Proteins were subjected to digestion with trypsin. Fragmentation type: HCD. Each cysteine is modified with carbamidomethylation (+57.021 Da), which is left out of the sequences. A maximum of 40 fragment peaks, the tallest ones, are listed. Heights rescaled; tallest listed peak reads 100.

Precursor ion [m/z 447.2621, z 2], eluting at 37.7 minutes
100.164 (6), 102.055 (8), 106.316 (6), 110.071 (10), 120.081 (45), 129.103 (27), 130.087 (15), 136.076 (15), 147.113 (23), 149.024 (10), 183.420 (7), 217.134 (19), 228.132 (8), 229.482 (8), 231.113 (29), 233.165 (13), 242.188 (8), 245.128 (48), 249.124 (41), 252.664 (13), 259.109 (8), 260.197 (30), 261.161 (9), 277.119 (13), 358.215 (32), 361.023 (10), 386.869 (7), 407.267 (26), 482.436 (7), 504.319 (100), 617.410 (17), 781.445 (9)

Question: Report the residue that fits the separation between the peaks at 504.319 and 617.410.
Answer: A difference of 113.091 is observed; it matches leucine or isoleucine (L/I), residue mass 113.084.

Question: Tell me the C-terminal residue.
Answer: Lysine, written K.

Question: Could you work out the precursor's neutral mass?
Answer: 892.510 Da; that is (m/z − 1.00728) times 2.

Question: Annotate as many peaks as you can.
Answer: a1 at 102.055 | immonium F at 120.081 | y1-H2O at 129.103 | y1-NH3 at 130.087 | y1 at 147.113 | int PF-CO at 217.134 | int FL-CO at 233.165 | y2-H2O at 242.188 | int PF at 245.128 | a2 at 249.124 | y4++ at 252.664 | b2-H2O at 259.109 | y2 at 260.197 | int FL at 261.161 | b2 at 277.119 | int FLP at 358.215 | y3 at 407.267 | y4 at 504.319 | y5 at 617.410

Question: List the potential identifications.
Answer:
1. EFLPFLK [99%]

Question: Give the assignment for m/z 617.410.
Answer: Peak at m/z 617.410, assigned y5: the last 5 residues (LPFLK), charge 1+.

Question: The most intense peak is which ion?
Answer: The annotation at m/z 504.319 is y4, which stands for the last 4 residues (PFLK), charge 1+.

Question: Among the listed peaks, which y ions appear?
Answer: y1, y2, y3, y4 and y5.

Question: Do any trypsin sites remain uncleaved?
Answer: No site was missed.